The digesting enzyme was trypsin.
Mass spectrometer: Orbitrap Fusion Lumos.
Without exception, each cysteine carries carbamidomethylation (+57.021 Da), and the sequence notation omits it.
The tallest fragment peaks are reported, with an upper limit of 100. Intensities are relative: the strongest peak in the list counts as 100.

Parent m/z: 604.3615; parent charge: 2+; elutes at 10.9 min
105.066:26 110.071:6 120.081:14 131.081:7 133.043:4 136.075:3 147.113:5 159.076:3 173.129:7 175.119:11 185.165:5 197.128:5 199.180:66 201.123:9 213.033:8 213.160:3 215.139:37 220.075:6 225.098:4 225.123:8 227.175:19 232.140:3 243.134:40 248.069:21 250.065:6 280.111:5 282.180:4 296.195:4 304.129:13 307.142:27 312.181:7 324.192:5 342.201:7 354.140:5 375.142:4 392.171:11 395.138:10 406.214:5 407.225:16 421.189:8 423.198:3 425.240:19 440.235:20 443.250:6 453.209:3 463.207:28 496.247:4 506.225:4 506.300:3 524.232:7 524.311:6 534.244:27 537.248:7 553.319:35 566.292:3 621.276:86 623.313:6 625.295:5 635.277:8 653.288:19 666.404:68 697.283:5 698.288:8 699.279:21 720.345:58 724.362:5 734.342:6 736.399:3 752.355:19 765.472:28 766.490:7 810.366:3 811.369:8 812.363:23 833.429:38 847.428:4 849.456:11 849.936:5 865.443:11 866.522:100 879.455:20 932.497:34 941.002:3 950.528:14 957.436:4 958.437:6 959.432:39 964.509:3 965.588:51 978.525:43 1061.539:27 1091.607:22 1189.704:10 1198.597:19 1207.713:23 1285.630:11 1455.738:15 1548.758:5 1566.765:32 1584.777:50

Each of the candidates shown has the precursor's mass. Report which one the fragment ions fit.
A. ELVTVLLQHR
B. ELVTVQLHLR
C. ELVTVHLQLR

Choose A, ELVTVLLQHR.

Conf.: confident
Peak annotations:
175.12	y1
312.18	y2
440.24	y3
553.32	y4
666.40	y5
765.47	y6
866.52	y7
965.59	y8
243.13	b2
342.20	b3
443.25	b4
225.12	b2-H2O
324.19	b3-H2O
425.24	b4-H2O
524.31	b5-H2O
215.14	a2
1207.71	parent
110.07	immonium H